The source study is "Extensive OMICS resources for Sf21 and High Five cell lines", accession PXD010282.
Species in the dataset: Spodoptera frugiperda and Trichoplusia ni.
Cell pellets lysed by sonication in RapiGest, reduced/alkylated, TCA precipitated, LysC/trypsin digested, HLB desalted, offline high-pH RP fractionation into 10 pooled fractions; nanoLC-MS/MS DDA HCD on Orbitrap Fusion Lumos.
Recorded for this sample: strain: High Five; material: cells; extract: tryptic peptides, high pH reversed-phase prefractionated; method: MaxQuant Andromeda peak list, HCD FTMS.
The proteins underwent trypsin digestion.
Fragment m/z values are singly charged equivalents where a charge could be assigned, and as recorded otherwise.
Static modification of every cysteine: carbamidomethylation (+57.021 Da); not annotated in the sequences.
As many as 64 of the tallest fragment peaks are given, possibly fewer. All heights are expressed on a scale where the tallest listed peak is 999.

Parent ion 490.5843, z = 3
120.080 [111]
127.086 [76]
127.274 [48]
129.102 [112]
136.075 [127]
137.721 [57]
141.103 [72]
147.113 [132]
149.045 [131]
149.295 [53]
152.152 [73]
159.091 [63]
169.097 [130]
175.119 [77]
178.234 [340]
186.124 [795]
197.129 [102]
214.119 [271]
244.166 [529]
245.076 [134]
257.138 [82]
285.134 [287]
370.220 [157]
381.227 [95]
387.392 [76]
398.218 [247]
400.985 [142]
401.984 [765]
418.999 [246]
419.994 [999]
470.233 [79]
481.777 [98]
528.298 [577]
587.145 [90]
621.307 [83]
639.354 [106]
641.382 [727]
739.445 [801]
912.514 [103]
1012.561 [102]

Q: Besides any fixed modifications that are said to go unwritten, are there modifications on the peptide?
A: Modifications to report: none.

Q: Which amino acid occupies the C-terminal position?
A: Lysine (K).

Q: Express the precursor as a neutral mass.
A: Result 1468.731 Da; calc: (m/z − 1.00728) × 3.

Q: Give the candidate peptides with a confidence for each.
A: NVDETGNVIFHPK, probability 0.99

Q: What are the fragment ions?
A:
- y1, 147.11
- y2, 244.17
- y3, 381.23
- y4, 528.30
- y5, 641.38
- y9, 1012.56
- b2, 214.12
- y1-18, 129.10
- a2, 186.12
- int IFH, 398.22
- imm. F, 120.08